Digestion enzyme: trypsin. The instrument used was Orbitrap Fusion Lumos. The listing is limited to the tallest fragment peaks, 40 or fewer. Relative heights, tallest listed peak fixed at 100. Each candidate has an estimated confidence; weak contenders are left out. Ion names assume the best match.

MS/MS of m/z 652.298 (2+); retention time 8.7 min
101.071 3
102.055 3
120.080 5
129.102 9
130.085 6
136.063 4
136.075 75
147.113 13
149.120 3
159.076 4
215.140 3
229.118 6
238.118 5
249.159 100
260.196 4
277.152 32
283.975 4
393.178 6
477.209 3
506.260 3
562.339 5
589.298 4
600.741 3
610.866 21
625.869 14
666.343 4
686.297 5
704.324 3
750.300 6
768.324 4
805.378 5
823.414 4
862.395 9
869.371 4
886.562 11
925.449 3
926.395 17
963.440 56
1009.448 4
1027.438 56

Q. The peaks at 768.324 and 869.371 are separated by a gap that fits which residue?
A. They sit 101.047 apart, and that matches threonine (T) (residue mass 101.048).

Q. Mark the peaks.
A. {"147.113": "y1 +K", "393.178": "y3 +DM", "506.260": "y4 +L", "768.324": "y6 +DM[+15.9949]", "869.371": "y7 +T", "926.395": "y8 +G", "1027.438": "y9 +T", "277.152": "b2 +YI", "129.102": "y1-H2O", "130.085": "y1-NH3", "589.298": "y5-CH4SO", "704.324": "y6-CH4SO", "805.378": "y7-CH4SO", "862.395": "y8-CH4SO", "963.440": "y9-CH4SO", "249.159": "a2", "159.076": "TG internal", "215.140": "IT internal", "229.118": "LD internal", "136.075": "immonium Y"}

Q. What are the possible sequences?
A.
1) YITGTDM[+15.9949]LDMK, probability 99%

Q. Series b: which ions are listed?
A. b2.